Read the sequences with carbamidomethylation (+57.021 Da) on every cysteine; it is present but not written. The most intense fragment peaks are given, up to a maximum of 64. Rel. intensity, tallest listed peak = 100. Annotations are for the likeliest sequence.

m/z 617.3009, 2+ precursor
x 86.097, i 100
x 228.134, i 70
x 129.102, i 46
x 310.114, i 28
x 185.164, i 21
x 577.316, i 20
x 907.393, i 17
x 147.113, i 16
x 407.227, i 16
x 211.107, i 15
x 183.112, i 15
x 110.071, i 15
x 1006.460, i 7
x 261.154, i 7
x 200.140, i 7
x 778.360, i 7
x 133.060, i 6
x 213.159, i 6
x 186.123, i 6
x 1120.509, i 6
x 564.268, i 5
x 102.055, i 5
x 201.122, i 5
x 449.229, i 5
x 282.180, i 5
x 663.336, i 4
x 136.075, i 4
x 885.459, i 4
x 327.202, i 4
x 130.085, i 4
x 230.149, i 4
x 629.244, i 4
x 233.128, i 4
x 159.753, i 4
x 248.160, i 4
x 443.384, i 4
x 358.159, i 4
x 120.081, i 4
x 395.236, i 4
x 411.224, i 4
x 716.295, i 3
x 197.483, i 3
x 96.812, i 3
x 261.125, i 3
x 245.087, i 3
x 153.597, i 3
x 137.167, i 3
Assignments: 133.060 = y1 +N; 261.154 = y2 +K; 449.229 = y4 +ST; 564.268 = y5 +D; 663.336 = y6 +V; 778.360 = y7 +D; 907.393 = y8 +E; 1006.460 = y9 +V; 1120.509 = y10 +N; 228.134 = b2 +LN; 327.202 = b3 +V; 211.107 = b2-NH3; 200.140 = a2; 230.149 = int(TK); 86.097 = imm L/I; 102.055 = imm E
Matches:
1. LNVEDVDSTKN - 99%
PTMs: none
Molecular formula: C50H84N14O22
Monoisotopic mass: 1232.5885 Da
Explained intensity: 50%
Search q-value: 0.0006
Taxon: Homo sapiens

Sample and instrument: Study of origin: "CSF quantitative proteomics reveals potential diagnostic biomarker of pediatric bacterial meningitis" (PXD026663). Taxon: Homo sapiens. Recorded for this sample: material: cerebrospinal fluid. Proteolysis: trypsin. Instrument = Q Exactive. Fragment peaks have been charge-reduced to 1+ wherever their charge could be determined.